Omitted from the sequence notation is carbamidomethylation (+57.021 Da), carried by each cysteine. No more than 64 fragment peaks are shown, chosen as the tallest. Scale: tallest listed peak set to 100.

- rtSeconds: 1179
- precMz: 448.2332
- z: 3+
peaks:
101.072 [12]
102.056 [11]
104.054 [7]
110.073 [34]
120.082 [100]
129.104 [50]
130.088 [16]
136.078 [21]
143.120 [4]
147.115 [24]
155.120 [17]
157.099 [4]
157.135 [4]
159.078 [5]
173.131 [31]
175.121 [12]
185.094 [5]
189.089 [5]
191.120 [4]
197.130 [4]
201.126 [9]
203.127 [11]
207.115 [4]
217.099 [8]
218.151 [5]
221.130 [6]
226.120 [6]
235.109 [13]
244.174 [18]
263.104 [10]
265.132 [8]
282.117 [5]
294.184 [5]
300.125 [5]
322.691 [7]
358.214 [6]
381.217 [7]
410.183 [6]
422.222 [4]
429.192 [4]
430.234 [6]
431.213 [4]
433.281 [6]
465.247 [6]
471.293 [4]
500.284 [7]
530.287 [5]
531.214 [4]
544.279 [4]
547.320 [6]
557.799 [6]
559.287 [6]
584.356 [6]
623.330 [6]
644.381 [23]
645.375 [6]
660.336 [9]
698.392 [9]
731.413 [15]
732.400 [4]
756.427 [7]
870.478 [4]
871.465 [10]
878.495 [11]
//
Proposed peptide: FDTTFSPNTGKK
Match confidence: 99%
Theoretical neutral mass: 1341.6565 Da | Explained intensity: 42% | Bond coverage: 7 of 11 | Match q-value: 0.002 | From protein: Non-selective voltage-gated ion channel VDAC2 (VDAC2, P45880) | Protein positions: 110-121 | Protein's organism: Homo sapiens | Neutral mass: 1341.678 Da | Order not shown by the fragments: F1-D2, T9-K11
Identified fragments: 120.082 = imm. F; 129.104 = y1-H2O; 130.088 = y1-NH3; 147.115 = y1; 235.109 = a2; 263.104 = b2; 322.691 = y6²⁺; 433.281 = y4; 530.287 = y5-NH3; 547.320 = y5; 644.381 = y6; 731.413 = y7; 878.495 = y8

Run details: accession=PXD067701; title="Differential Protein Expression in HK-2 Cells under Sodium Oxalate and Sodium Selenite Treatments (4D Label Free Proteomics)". Source species: Homo sapiens. Experimental condition: strain: HK-2; material: cells; treatment: sodium oxalate. The proteins were cleaved with trypsin. Spectra were acquired by HCD fragmentation; the instrument was Q Exactive.